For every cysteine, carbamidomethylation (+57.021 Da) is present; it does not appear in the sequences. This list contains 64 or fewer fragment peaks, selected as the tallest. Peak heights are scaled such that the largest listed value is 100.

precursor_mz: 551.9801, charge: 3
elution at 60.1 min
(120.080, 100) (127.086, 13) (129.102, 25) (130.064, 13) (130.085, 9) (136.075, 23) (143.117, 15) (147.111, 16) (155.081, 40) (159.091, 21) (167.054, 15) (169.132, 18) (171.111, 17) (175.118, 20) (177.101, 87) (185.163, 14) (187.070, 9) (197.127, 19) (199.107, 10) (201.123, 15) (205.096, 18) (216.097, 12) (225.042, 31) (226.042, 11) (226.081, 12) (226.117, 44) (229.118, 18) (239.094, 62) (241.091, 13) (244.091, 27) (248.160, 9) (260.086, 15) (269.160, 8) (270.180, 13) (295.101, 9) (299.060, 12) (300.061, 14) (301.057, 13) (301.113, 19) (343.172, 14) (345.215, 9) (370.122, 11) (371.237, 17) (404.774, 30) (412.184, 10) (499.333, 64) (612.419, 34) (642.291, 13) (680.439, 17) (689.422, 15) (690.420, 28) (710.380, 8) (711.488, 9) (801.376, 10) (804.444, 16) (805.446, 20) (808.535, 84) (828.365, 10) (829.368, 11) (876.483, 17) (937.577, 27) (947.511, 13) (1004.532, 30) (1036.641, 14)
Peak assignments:
120.080,imm. F
177.101,a2
808.535,y7
499.333,y4
612.419,y5
404.774,y7 2+
937.577,y8
129.102,y1-H2O
301.113,NEG internal
205.096,b2
147.111,y1
1036.641,y9
270.180,GLV internal
829.368,b8-NH3
711.488,y6
130.085,y1-NH3
Sequence: GFNEGLVEPVLPVRK
Estimated confidence: very strong, 99%
Modified residues: none | Elemental formula: C76H124N20O21 | Calculated monoisotopic mass: 1652.9250 Da | Explained intensity: 40% | Backbone bonds with an ion: 8 of 14 | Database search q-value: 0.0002 | Protein: Glutamate synthase [NADPH] small chain (gltD, A0A0K2GGQ9) | Residues: 129-143 | Taxon: Nitrospira moscoviensis | Precursor neutral mass: 1652.918 Da | Residues whose order the peaks leave open: G1-F2, N3-L6, P12-R14

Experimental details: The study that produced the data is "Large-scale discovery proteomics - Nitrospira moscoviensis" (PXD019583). Sampled organism(s): Nitrospira moscoviensis. Conditions of this sample: run type: fraction series; strain: M-1; genome: NZ_CP011801.1; material: cells; medium: NOB mineral salts medium with nitrite; setting: membrane bioreactor, steady state; extract: soluble protein fraction, high pH reversed-phase fractionated; fraction: high pH fraction 5. Digestion of the proteins employed trypsin. Note that the instrument was Q Exactive.